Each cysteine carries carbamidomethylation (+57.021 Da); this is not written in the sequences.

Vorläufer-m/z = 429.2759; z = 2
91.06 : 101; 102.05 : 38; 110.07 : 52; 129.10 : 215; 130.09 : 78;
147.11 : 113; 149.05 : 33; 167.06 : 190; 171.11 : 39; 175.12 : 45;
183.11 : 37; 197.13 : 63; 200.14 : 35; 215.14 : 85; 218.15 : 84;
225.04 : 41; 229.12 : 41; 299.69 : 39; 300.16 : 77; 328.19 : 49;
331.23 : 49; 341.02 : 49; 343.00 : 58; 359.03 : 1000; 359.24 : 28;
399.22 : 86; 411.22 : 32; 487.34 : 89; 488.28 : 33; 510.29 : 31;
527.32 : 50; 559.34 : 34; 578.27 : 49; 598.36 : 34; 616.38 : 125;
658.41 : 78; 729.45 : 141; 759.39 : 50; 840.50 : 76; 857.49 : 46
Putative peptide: KAVEVIAK (confidence 99%)
Monoisotopic mass: 856.5382 Da; Cleavages seen: 6 of 7; Precursor neutral mass: 856.537 Da; Order not shown by the fragments: E4-V5
Fragment matches: 129.10 (y1-H2O) | 729.45 (y7) | 147.11 (y1) | 399.22 (int(AVEV)) | 218.15 (y2) | 658.41 (y6) | 130.09 (y1-NH3) | 300.16 (int(AVE)) | 527.32 (b5) | 331.23 (y3) | 328.19 (int(VEV)) | 102.05 (imm(E)) | 183.11 (b2-NH3) | 200.14 (b2) | 559.34 (y5) | 411.22 (b4-NH3) | 510.29 (b5-NH3)

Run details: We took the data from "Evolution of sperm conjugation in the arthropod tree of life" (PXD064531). Experimental condition: organism: Cuerna striata; material: spermatostyles (pooled from several males); extract: SDS-PAGE gel slice, in-gel tryptic digest; fraction: gel slice 2. The digest was prepared with trypsin. Data were collected on Orbitrap Fusion Lumos.